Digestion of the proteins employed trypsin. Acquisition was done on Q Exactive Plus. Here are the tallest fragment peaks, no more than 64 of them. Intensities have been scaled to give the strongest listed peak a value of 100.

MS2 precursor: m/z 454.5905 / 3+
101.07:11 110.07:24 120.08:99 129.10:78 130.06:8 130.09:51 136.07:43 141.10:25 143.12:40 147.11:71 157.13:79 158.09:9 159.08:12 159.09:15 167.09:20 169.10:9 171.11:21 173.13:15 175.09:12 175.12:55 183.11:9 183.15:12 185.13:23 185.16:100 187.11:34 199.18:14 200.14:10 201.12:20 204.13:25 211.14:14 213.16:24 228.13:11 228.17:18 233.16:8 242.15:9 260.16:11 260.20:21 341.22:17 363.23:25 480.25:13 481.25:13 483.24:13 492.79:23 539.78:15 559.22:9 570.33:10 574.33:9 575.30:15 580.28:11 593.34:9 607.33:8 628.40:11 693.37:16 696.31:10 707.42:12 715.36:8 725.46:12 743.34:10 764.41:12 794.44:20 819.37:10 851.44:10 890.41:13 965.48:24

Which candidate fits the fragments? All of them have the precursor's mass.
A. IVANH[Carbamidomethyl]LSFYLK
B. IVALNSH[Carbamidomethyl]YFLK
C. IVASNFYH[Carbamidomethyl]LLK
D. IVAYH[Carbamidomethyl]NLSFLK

The answer is B. b and y ions matched in the spectrum: 6 for A, 11 for B, 5 for C and 6 for D.

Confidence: strong
Ions assigned: 110.07 H immonium | 120.08 F immonium | 129.10 y1-H2O | 130.09 y1-NH3 | 136.07 Y immonium | 147.11 y1 | 185.16 a2 | 204.13 y3^2 | 213.16 b2 | 260.20 y2 | 483.24 y7^2 | 539.78 y8^2 | 559.22 internal NSH[Carbamidomethyl]Y | 570.33 y4 | 575.30 y9^2 | 764.41 y5 | 851.44 y6 | 965.48 y7